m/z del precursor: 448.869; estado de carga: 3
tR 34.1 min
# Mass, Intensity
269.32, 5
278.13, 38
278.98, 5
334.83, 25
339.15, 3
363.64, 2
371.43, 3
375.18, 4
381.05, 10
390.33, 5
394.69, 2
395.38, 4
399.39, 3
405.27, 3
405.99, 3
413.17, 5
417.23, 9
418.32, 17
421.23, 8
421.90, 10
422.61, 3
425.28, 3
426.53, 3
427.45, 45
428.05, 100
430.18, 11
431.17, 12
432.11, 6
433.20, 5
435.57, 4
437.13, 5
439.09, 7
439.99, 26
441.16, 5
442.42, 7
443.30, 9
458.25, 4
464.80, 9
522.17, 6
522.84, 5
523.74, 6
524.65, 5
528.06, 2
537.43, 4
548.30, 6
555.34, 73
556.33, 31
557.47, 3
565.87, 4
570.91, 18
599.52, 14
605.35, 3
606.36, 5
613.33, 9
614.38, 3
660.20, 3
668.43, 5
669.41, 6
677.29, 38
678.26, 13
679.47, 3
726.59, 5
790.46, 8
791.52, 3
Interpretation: M[+15.9949]GPDMELPSHSK
Confidence: 0.99
Monoisotopic mass: 1343.5850 Da
Explained intensity: 40%
Bond coverage: 7 of 11
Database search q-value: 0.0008
Protein match: Hypermethylated in cancer 2 protein (HIC2, Q96JB3)
Position in protein: 19-30
Peaks accounted for:
y5 2+	278.13
y6 2+	334.83
y10 3+	381.05
b4	417.23
precursor-H2O 3+	443.30
y4	458.25
y8 2+	464.80
b5	548.30
y5	555.34
y10 2+	570.91
y11 2+	599.52
y6	668.43
b6	677.29
b6 isotope	678.26
b7	790.46
b7 isotope	791.52

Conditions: This one is from Homo sapiens. The digest was prepared with trypsin. Spectra were recorded on LTQ Orbitrap Velos using CID fragmentation. The fragment scans are low resolution (about ±0.5 m/z).